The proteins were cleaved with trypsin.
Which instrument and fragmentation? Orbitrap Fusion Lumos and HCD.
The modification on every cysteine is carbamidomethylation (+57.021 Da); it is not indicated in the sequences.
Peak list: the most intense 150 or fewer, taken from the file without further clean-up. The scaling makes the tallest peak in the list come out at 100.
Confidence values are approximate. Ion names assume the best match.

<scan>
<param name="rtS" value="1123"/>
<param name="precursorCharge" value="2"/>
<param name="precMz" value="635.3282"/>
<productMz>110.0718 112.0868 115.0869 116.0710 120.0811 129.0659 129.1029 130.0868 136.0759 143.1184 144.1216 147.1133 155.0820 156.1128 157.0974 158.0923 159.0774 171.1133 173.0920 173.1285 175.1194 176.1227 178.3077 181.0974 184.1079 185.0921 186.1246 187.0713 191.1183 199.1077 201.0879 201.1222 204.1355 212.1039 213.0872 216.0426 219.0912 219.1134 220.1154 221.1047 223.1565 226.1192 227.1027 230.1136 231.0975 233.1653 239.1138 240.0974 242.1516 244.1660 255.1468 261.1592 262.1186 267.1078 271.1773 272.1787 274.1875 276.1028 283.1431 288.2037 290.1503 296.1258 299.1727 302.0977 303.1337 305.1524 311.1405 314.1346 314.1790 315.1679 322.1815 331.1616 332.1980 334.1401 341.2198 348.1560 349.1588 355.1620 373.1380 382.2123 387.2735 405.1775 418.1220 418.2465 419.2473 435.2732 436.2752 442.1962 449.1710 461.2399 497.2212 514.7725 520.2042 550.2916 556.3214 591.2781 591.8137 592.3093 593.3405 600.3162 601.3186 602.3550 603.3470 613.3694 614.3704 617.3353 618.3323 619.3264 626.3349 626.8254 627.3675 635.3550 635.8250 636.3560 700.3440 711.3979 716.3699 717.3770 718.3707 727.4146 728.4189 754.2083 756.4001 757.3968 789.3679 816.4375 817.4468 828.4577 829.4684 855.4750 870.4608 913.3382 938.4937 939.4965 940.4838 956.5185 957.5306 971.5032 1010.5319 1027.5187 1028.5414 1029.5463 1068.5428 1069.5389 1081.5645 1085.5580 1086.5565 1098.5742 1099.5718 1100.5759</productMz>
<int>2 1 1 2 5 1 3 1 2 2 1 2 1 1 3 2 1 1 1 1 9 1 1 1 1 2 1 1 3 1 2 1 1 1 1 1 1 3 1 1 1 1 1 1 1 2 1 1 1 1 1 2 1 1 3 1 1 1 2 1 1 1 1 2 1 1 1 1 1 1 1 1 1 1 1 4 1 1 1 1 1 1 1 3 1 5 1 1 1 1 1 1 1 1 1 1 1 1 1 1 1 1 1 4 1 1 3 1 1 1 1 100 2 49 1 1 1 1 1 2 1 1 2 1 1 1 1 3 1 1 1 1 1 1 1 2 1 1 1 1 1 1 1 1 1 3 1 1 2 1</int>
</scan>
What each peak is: y1+ +R = 175.1194 | y2+ +L = 288.2037 | y3+ +V = 387.2735 | y5+ +PE = 613.3694 | y6+ +N = 727.4146 | y7+ +T = 828.4577 | y8+ +Q = 956.5185 | y9+ +E = 1085.5580 | y10++ +P = 591.8137 | b2+ +SP = 185.0921 | b3+ +E = 314.1346 | b4+ +Q = 442.1962 | y1-NH3+ = 158.0923 | y2-NH3+ = 271.1773 | y8-H2O+ = 938.4937 | y8-NH3+ = 939.4965 | y9-NH3+ = 1068.5428 | b3-H2O+ = 296.1258 | a2+ = 157.0974 | internal PEQ = 355.1620 | R-NH3 immonium = 112.0868 | y1+ 13C = 176.1227 | y2-NH3+ 13C = 272.1787 | y5+ 13C = 614.3704 | y6+ 13C = 728.4189 | y7+ 13C = 829.4684 | y9-NH3+ 13C = 1069.5389 | y9+ 13C = 1086.5565
Putative peptide: SPEQTNPEVLR [very strong, 99%]
PTMs: none
Calculated monoisotopic mass: 1268.6361 Da
Matched intensity: 15%